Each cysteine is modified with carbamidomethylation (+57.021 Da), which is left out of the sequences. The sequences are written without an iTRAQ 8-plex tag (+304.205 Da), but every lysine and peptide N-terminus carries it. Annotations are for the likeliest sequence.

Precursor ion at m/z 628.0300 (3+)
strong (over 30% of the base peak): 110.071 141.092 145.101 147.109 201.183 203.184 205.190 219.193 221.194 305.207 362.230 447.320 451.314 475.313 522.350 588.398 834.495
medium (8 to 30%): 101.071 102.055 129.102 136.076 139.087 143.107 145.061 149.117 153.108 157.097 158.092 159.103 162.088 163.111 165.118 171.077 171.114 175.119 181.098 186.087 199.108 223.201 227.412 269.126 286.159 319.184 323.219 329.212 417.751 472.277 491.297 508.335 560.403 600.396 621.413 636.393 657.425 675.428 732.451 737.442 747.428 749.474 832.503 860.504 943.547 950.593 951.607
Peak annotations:
- Q immonium, 101.071
- b1, 362.230
- y5++, 417.751
- a2, 447.320
- y1, 451.314
- b2, 475.313
- y2, 522.350
- a3, 560.403
- b3, 588.398
- y3, 636.393
- b4-H2O, 657.425
- b4, 675.428
- b5, 732.451
- y4, 737.442
- y5, 834.495
- b6, 860.504
- b7-H2O, 943.547
Candidate: GLLSGQTSPTNAK [secure, 99%]
Calculated mass: 1881.0781 Da | Cleavages seen: 11 of 12

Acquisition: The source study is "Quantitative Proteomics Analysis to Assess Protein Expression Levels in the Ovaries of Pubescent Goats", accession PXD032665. Derived from Capra hircus. Sample conditions: strain: Anhui white goat; material: ovary; itraq mix: prepubertal and pubertal ovaries. Cleaved with trypsin. MS instrument: Q Exactive HF.